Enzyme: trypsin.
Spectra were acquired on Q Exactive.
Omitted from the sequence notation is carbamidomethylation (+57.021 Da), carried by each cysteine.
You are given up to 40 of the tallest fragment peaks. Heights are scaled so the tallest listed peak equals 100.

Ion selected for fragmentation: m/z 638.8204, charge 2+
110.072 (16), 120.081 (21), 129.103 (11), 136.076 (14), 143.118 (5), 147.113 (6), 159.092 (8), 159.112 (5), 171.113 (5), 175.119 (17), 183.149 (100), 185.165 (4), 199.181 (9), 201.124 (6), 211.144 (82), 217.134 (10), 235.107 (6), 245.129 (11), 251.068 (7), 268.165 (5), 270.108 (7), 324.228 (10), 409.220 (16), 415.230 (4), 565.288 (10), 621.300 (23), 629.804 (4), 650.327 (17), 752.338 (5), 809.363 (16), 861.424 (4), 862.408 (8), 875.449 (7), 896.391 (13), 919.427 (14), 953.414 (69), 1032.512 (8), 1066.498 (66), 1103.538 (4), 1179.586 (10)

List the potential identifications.
PLLGSGMPDAYR
Assignment confidence: confident
Runners-up: none close

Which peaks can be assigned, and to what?
m/z 175.119: y1 +R
m/z 409.220: y3 +AY
m/z 621.300: y5 +PD
m/z 752.338: y6 +M
m/z 809.363: y7 +G
m/z 896.391: y8 +S
m/z 953.414: y9 +G
m/z 1066.498: y10 +L
m/z 1179.586: y11 +L
m/z 211.144: b2 +PL
m/z 324.228: b3 +L
m/z 183.149: a2
m/z 143.118: internal LG-CO
m/z 171.113: internal LG
m/z 235.107: internal AY
m/z 136.076: Y immonium

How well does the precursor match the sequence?
Theoretical m/z 638.8214; mass error -1.5 ppm.

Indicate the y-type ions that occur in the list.
y1, y3, y5, y6, y7, y8, y9, y10 and y11.